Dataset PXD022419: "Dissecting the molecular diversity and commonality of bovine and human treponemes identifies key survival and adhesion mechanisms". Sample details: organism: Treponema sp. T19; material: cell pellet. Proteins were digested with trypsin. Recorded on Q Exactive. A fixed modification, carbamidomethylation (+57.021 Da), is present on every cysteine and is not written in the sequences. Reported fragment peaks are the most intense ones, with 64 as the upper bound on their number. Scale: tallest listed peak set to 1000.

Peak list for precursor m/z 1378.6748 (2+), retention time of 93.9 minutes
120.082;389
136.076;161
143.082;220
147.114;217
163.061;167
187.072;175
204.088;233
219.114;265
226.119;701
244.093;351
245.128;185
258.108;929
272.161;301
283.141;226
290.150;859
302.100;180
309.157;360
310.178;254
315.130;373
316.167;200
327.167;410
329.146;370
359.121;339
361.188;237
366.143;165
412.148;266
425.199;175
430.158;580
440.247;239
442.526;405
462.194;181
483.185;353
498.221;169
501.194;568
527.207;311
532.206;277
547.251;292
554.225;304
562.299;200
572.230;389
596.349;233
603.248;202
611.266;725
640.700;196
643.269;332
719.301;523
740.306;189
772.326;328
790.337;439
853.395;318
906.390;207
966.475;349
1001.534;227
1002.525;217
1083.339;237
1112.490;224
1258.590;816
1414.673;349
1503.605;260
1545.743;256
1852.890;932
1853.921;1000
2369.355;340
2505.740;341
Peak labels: 147.114 -> y1 +K, 310.178 -> y2 +Y, 425.199 -> y3 +D, 611.266 -> y5 +GE, 740.306 -> y6 +E, 853.395 -> y7 +L, 966.475 -> y8 +L, 1258.590 -> y10 +YE, 1414.673 -> y12 +GV, 1853.921 -> y16, 244.093 -> b3 +GDA, 359.121 -> b4 +D, 430.158 -> b5 +A, 501.194 -> b6 +A, 572.230 -> b7 +A, 719.301 -> b8 +F, 790.337 -> b9 +A, 412.148 -> b5-H2O, 483.185 -> b6-H2O, 554.225 -> b7-H2O, 772.326 -> b9-H2O, 143.082 -> AA internal, 187.072 -> DA internal, 219.114 -> AF internal, 226.119 -> PQ internal, 258.108 -> ADA internal, 272.161 -> TIG internal, 290.150 -> AAF internal, 302.100 -> DAD internal, 309.157 -> PQT-H2O internal, 327.167 -> PQT internal, 329.146 -> ADAA internal, 361.188 -> AAAF internal, 120.082 -> immonium F, 136.076 -> immonium Y
Plausible peptides:
1. GDADAAAFAIPQTIGVYELLEGEDYK: secure
PTMs: none
Precursor mass error: +4.4 ppm
Matched intensity: 65%
Bonds covered: 17 of 25
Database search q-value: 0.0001
Stretches of unproven order: G1-A3, P11-I14, G15-V16, Y17-E18, G22-E23